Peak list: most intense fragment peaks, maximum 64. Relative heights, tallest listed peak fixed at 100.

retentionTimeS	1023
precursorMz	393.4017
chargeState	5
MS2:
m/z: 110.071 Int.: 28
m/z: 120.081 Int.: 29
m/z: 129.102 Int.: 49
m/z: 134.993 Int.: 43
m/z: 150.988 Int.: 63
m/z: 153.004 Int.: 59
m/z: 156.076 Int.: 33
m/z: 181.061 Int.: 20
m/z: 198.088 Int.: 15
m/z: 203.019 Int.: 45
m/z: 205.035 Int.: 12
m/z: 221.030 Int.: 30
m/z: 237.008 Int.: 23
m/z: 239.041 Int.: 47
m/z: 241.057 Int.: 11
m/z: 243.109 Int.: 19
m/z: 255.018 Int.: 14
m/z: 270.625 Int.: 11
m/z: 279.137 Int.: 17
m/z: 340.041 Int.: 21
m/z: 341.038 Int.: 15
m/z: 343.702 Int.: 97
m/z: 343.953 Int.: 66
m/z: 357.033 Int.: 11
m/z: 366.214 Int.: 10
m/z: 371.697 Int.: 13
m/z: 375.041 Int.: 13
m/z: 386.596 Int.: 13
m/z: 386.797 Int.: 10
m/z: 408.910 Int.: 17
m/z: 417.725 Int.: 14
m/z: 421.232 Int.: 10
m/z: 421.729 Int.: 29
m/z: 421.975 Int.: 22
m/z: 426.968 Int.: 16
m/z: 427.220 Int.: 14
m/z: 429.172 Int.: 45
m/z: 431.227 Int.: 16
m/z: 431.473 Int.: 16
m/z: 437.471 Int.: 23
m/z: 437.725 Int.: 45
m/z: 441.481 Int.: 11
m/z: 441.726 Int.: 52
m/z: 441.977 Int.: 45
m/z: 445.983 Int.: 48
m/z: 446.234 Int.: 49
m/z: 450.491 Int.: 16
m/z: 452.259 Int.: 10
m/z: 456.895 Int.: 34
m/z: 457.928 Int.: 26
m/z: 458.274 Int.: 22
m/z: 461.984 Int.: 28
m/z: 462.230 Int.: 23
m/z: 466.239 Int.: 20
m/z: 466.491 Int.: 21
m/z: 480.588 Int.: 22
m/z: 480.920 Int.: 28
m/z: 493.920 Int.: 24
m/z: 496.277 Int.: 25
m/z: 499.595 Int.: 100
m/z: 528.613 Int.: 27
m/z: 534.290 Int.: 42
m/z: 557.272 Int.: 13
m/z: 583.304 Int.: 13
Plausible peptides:
- TNM[Oxidation]NDFKRVVGKKGESH [0.99]
Modifications: oxidation on M3
Elemental formula: C82H135N27O27S
Calculated mass: 1961.9741 Da
Backbone bonds with an ion: 12 of 16
Protein: Thioredoxin-like protein 1 (TXNL1, O43396)
Position in protein: 273-289
Precursor neutral mass: 1961.972 Da
Order not shown by the fragments: T1-N2, R8-V9, G11-K12, G14-E15
Marked peaks: 110.07 is Imm-H | 120.08 is Imm-F | 156.08 is y1 | 198.09 is b2-H2O | 243.11 is y2 | 270.63 is y5-NH3++ | 279.14 is y5++ | 366.21 is y10+++ | 371.70 is y7++ | 408.91 is y11+++ | 421.23 is y8++ | 429.17 is y4 | 457.93 is y12+++ | 496.28 is y13+++ | 534.29 is y14+++ | 557.27 is y5 | 583.30 is y15+++

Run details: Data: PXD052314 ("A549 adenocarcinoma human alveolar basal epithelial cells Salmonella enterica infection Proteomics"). The study covers Escherichia coli and Homo sapiens. Experimental condition: strain: A549; material: cells. Prep note: protease digestion skipped. Instrument = Orbitrap Exploris 480; fragmentation = HCD.